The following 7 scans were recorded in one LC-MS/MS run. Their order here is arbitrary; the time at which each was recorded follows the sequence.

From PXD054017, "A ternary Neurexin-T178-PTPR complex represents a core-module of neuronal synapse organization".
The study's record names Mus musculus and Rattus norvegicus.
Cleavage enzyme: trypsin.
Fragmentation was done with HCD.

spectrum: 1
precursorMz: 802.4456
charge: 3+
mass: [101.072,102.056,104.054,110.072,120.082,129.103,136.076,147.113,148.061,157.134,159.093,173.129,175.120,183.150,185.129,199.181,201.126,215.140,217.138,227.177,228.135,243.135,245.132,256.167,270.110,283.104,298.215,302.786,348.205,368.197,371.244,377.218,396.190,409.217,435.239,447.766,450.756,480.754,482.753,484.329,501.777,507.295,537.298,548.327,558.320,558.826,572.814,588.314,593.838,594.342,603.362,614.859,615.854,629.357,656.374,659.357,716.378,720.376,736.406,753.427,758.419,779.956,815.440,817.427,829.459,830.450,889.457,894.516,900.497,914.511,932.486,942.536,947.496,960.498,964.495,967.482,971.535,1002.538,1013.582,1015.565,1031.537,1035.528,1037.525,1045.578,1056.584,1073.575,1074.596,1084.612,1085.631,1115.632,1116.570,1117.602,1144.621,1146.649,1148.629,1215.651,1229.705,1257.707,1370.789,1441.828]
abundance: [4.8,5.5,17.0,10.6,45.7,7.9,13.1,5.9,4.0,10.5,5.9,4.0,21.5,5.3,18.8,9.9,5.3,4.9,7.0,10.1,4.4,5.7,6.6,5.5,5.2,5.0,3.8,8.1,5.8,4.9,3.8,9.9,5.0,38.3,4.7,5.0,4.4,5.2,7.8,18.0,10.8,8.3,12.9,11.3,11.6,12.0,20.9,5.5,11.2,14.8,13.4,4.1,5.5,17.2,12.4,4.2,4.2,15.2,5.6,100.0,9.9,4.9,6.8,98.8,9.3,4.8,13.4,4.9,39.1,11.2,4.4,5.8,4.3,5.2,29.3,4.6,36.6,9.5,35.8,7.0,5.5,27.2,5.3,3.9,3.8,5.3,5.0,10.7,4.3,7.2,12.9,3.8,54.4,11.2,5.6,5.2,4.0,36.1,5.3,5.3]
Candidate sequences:
1) LAAPIHPDVVMLIAFPGDILM[Oxidation]R, near certain, 99%
Peak assignments: 104.054 -> imm M | 110.072 -> imm H | 120.082 -> imm F | 157.134 -> a2+ | 175.120 -> y1+ | 185.129 -> b2+ | 199.181 -> internal LI-CO | 217.138 -> internal ML-CO | 227.177 -> internal LI | 245.132 -> internal ML | 256.167 -> b3+ | 270.110 -> internal PGD | 298.215 -> internal LIA | 348.205 -> internal PIH | 371.244 -> y3-CH4SO+ | 377.218 -> y7-CH4SO++ | 409.217 -> y7++ | 435.239 -> y3+ | 482.753 -> y8++ | 484.329 -> y4-CH4SO+ | 507.295 -> b10++ | 548.327 -> y4+ | 572.814 -> b11++ | 603.362 -> b6+ | 629.357 -> b12++ | 656.374 -> y6-CH4SO+ | 659.357 -> internal PIHPDV | 720.376 -> y6+ | 753.427 -> y7-CH4SO+ | 815.440 -> b8+ | 817.427 -> y7+ | 900.497 -> y8-CH4SO+ | 914.511 -> b9+ | 964.495 -> y8+ | 971.535 -> y9-CH4SO+ | 1013.582 -> b10+ | 1035.528 -> y9+ | 1084.612 -> y10-CH4SO+ | 1144.621 -> b11+ | 1229.705 -> a12+ | 1257.707 -> b12+ | 1370.789 -> b13+ | 1441.828 -> b14+
RT: 75.1 min

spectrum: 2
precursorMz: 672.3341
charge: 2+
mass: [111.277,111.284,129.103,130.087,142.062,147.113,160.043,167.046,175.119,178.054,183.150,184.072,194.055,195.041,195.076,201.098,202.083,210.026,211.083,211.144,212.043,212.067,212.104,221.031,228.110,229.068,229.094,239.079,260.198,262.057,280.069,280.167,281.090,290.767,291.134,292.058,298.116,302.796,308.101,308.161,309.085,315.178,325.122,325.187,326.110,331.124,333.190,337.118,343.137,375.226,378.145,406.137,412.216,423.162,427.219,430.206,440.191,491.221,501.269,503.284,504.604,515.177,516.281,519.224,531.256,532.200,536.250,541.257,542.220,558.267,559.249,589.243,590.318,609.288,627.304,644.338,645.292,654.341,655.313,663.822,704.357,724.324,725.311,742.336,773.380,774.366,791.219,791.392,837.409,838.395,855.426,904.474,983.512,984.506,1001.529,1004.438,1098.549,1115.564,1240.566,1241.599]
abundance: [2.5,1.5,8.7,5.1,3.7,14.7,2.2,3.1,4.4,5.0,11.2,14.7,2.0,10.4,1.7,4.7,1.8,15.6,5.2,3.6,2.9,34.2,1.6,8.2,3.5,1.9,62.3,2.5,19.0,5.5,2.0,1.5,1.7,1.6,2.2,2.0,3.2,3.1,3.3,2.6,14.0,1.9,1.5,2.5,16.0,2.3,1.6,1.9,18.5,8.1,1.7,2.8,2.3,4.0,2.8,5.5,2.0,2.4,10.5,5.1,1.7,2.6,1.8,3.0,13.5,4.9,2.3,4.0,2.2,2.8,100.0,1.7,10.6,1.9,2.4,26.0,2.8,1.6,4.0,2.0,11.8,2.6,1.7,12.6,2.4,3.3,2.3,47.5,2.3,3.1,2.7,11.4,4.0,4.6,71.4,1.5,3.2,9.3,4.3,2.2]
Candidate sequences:
1) NNNPISNSQDIK, near certain, 99%
Peak assignments: 129.103 -> y1-H2O+ | 130.087 -> y1-NH3+ | 147.113 -> y1+ | 183.150 -> internal PI-CO | 184.072 -> internal SN-H2O | 201.098 -> a2+ | 202.083 -> internal SN | 211.083 -> b2-H2O+ | 211.144 -> internal PI | 212.067 -> b2-NH3+ | 212.104 -> internal NP | 229.094 -> b2+ | 260.198 -> y2+ | 325.187 -> internal NPI | 326.110 -> b3-NH3+ | 331.124 -> internal SQD | 343.137 -> b3+ | 375.226 -> y3+ | 423.162 -> b4-NH3+ | 440.191 -> b4+ | 501.269 -> y9++ | 503.284 -> y4+ | 536.250 -> b5-NH3+ | 590.318 -> y5+ | 663.822 -> prec-NH3++ | 704.357 -> y6+ | 773.380 -> y7-H2O+ | 774.366 -> y7-NH3+ | 791.392 -> y7+ | 904.474 -> y8+ | 983.512 -> y9-H2O+ | 984.506 -> y9-NH3+ | 1001.529 -> y9+ | 1098.549 -> y10-NH3+ | 1115.564 -> y10+
RT: 28.7 min

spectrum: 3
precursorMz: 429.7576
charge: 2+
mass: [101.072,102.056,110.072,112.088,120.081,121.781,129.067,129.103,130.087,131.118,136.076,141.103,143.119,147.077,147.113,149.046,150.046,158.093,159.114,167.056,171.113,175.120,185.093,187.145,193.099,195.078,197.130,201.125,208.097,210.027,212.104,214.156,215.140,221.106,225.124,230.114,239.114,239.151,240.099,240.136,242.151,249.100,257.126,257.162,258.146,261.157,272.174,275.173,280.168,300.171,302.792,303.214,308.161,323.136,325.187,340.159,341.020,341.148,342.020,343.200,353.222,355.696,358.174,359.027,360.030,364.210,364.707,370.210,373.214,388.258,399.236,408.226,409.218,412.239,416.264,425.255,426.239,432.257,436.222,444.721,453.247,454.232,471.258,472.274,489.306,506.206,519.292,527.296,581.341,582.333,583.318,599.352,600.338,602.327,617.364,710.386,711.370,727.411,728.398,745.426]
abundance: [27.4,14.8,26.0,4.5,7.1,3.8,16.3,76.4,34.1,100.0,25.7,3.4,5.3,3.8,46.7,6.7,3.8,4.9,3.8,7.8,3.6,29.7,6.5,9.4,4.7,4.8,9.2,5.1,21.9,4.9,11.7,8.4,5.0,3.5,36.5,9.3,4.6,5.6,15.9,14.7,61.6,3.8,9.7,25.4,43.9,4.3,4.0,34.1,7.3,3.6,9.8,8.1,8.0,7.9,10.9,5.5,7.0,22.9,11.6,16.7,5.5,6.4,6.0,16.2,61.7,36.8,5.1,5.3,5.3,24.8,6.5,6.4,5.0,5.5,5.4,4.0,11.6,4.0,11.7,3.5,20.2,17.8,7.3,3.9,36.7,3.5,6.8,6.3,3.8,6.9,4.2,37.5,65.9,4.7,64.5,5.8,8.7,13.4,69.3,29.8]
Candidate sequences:
1) LQQTLQK, near certain, 99%
Peak assignments: 101.072 -> imm Q | 129.103 -> y1-H2O+ | 130.087 -> y1-NH3+ | 147.113 -> y1+ | 187.145 -> internal TL-CO | 197.130 -> internal TL-H2O | 212.104 -> internal QT-H2O | 214.156 -> a2+ | 215.140 -> internal TL | 225.124 -> b2-NH3+ | 230.114 -> internal QT | 242.151 -> b2+ | 257.126 -> internal QQ | 257.162 -> y2-H2O+ | 258.146 -> y2-NH3+ | 275.173 -> y2+ | 325.187 -> internal QTL-H2O | 343.200 -> internal QTL | 358.174 -> internal QQT | 364.210 -> y6-H2O++ | 370.210 -> b3+ | 373.214 -> y6++ | 388.258 -> y3+ | 453.247 -> b4-H2O+ | 454.232 -> b4-NH3+ | 471.258 -> b4+ | 472.274 -> y4-NH3+ | 489.306 -> y4+ | 599.352 -> y5-H2O+ | 600.338 -> y5-NH3+ | 617.364 -> y5+ | 727.411 -> y6-H2O+ | 728.398 -> y6-NH3+ | 745.426 -> y6+
RT: 19.7 min

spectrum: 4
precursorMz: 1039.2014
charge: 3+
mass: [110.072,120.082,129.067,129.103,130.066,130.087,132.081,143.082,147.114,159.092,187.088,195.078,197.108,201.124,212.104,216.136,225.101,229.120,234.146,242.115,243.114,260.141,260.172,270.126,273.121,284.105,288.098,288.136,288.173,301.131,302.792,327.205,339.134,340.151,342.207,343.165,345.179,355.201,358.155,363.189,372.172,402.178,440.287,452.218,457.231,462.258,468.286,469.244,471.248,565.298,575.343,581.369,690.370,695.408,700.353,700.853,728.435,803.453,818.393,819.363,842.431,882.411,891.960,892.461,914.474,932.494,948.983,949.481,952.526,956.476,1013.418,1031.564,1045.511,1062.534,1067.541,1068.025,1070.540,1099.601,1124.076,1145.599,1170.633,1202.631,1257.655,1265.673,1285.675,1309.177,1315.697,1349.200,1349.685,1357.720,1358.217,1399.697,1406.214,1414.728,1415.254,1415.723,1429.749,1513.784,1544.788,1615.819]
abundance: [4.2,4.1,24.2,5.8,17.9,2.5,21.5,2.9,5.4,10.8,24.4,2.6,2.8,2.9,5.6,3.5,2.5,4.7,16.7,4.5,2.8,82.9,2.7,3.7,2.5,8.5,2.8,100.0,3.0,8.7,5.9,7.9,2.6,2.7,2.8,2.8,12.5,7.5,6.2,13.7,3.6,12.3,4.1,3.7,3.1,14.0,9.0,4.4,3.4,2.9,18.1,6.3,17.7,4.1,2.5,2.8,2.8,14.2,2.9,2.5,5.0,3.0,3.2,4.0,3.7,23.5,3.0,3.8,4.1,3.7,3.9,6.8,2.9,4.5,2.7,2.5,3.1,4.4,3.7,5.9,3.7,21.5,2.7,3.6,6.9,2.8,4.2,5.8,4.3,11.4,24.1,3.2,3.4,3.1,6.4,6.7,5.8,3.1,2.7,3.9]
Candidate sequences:
1) TWNPSGLLLFSHFADNLGNVEIDLVESK, near certain, 99%
Peak assignments: 110.072 -> imm H | 120.082 -> imm F | 129.103 -> y1-H2O+ | 130.087 -> y1-NH3+ | 147.114 -> y1+ | 159.092 -> imm W | 201.124 -> internal VE-CO | 212.104 -> internal NP | 216.136 -> y2-H2O+ | 225.101 -> internal SH | 229.120 -> internal VE | 234.146 -> y2+ | 242.115 -> internal PSG | 260.141 -> a2+ | 270.126 -> b2-H2O+ | 288.136 -> b2+ | 288.173 -> y5++ | 301.131 -> internal WN | 343.165 -> internal DNL | 345.179 -> y3-H2O+ | 355.201 -> internal PSGL | 363.189 -> y3+ | 402.178 -> b3+ | 457.231 -> internal VEID | 462.258 -> y4+ | 468.286 -> internal PSGLL | 471.248 -> internal EIDL | 575.343 -> y5+ | 581.369 -> internal PSGLLL | 690.370 -> y6+ | 803.453 -> y7+ | 914.474 -> y8-H2O+ | 932.494 -> y8+ | 948.983 -> b17-NH3++ | 949.481 -> b17-NH3++ M+1 | 1031.564 -> y9+ | 1067.541 -> y19++ | 1124.076 -> y20++ | 1145.599 -> y10+ | 1202.631 -> y11+ | 1265.673 -> y23++ | 1309.177 -> y24++ | 1315.697 -> y12+ | 1349.200 -> y25-NH3++ | 1357.720 -> y25++ | 1358.217 -> y25++ M+1 | 1406.214 -> y26-NH3++ | 1414.728 -> y26++ | 1429.749 -> y13+ | 1544.788 -> y14+ | 1615.819 -> y15+
RT: 78.1 min

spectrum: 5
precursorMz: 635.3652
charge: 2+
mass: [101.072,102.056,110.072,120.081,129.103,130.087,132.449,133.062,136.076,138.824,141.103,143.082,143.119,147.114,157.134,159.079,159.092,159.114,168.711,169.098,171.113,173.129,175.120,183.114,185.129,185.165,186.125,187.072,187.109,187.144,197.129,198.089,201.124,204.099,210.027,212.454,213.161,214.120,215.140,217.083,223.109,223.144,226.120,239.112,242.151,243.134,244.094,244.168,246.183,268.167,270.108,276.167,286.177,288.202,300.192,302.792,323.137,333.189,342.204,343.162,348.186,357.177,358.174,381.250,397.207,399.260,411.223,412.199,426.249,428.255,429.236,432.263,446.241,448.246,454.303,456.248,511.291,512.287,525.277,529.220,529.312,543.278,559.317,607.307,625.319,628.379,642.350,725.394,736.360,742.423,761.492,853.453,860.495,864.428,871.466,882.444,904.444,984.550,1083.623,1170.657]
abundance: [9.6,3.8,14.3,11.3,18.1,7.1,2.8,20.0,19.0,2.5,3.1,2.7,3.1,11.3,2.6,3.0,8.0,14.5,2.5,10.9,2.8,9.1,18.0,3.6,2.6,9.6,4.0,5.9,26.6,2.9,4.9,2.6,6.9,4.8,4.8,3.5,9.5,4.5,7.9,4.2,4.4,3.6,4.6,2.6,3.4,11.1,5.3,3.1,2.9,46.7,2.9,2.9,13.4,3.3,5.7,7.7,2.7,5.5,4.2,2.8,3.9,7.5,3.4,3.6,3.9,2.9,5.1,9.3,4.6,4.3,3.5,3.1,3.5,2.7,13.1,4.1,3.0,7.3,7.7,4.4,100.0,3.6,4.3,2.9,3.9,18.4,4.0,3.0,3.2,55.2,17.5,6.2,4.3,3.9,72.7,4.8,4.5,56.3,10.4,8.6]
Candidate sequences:
1) VSVLENVPVGTR, near certain, 99%
Peak assignments: 102.056 -> imm E | 159.079 -> internal GT | 159.114 -> a2+ | 169.098 -> b2-H2O+ | 175.120 -> y1+ | 185.165 -> internal VL-CO | 186.125 -> internal NV-CO | 187.109 -> b2+ | 197.129 -> internal VP | 213.161 -> internal VL | 214.120 -> internal NV | 215.140 -> internal LE-CO | 243.134 -> internal LE | 244.094 -> internal EN | 268.167 -> b3-H2O+ | 276.167 -> y2+ | 286.177 -> b3+ | 300.192 -> internal SVL | 333.189 -> y3+ | 342.204 -> internal VLE | 343.162 -> internal ENV | 357.177 -> internal LEN | 381.250 -> b4-H2O+ | 399.260 -> b4+ | 429.236 -> internal SVLE | 432.263 -> y4+ | 456.248 -> internal VLEN | 512.287 -> y5-NH3+ | 529.312 -> y5+ | 625.319 -> b6-NH3+ | 628.379 -> y6+ | 642.350 -> b6+ | 725.394 -> y7-NH3+ | 742.423 -> y7+ | 853.453 -> y8-H2O+ | 871.466 -> y8+ | 984.550 -> y9+ | 1083.623 -> y10+ | 1170.657 -> y11+
RT: 46.7 min

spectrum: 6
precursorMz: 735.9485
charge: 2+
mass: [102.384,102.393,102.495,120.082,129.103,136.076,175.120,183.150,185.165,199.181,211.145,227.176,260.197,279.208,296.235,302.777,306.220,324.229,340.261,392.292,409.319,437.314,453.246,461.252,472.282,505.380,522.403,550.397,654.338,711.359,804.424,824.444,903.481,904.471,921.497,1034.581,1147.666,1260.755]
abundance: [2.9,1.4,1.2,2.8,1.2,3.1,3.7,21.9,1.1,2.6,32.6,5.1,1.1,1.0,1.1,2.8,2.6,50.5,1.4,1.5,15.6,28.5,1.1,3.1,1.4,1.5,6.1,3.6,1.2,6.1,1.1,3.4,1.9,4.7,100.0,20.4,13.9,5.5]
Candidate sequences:
1) LPILLPLGGQFFR, near certain, 99%
Peak assignments: 120.082 -> imm F | 175.120 -> y1+ | 183.150 -> a2+ | 199.181 -> internal IL-CO | 211.145 -> b2+ | 227.176 -> internal IL | 296.235 -> a3+ | 306.220 -> b3-H2O+ | 324.229 -> b3+ | 340.261 -> internal ILL | 409.319 -> a4+ | 437.314 -> b4+ | 453.246 -> internal PLGGQ | 461.252 -> y8++ | 522.403 -> a5+ | 550.397 -> b5+ | 654.338 -> y5+ | 711.359 -> y6+ | 824.444 -> y7+ | 904.471 -> y8-NH3+ | 921.497 -> y8+ | 1034.581 -> y9+ | 1147.666 -> y10+ | 1260.755 -> y11+
RT: 75.1 min

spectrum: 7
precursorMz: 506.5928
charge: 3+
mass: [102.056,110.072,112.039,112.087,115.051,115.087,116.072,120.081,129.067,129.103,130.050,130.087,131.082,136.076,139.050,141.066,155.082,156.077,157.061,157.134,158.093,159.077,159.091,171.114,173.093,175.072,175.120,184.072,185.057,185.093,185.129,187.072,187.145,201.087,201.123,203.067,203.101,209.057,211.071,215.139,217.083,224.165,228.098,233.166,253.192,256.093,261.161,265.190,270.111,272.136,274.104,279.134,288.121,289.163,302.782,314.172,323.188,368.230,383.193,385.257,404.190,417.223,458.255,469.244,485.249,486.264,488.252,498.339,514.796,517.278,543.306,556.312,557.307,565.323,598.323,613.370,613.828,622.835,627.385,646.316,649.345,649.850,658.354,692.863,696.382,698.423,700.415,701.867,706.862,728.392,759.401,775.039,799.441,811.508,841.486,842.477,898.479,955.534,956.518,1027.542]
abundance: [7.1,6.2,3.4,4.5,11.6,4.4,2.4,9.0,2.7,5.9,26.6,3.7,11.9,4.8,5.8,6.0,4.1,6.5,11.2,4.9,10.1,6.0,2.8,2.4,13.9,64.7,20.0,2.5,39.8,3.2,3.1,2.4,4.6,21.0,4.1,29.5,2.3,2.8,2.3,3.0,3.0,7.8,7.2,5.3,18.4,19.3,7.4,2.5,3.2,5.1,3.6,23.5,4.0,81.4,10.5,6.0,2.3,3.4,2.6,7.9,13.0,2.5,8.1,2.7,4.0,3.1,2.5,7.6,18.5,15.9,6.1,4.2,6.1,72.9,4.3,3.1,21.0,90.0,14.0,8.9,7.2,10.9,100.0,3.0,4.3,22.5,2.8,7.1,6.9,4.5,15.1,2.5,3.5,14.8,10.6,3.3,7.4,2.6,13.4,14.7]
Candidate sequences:
1) DSADTLRLELDGGR, near certain, 99%
Peak assignments: 102.056 -> imm E | 112.087 -> imm R-NH3 | 115.051 -> internal GG | 131.082 -> internal SA-CO | 141.066 -> internal SA-H2O | 158.093 -> y1-NH3+ | 159.077 -> internal SA | 175.072 -> a2+ | 175.120 -> y1+ | 185.057 -> b2-H2O+ | 187.072 -> internal AD | 187.145 -> internal TL-CO | 203.067 -> b2+ | 215.139 -> internal TL | 217.083 -> internal DT | 256.093 -> b3-H2O+ | 270.111 -> internal ADT-H2O | 272.136 -> y3-NH3+ | 274.104 -> b3+ | 288.121 -> internal ADT | 289.163 -> y3+ | 404.190 -> y4+ | 458.255 -> y8++ | 514.796 -> y9++ | 517.278 -> y5+ | 556.312 -> y10-H2O++ | 565.323 -> y10++ | 613.828 -> y11-H2O++ | 622.835 -> y11++ | 646.316 -> y6+ | 649.345 -> y12-H2O++ | 649.850 -> y12-H2O++ M+1 | 658.354 -> y12++ | 692.863 -> y13-H2O++ | 701.867 -> y13++ | 759.401 -> y7+ | 898.479 -> y8-NH3+
Probably co-isolated: AELAELPLR (2+, m/z 506.30): 201.087 -> b2+ | 314.172 -> b3+ | 385.257 -> y3+ | 498.339 -> y4+ | 627.385 -> y5+ | 698.423 -> y6+ | 811.508 -> y7+
RT: 50.0 min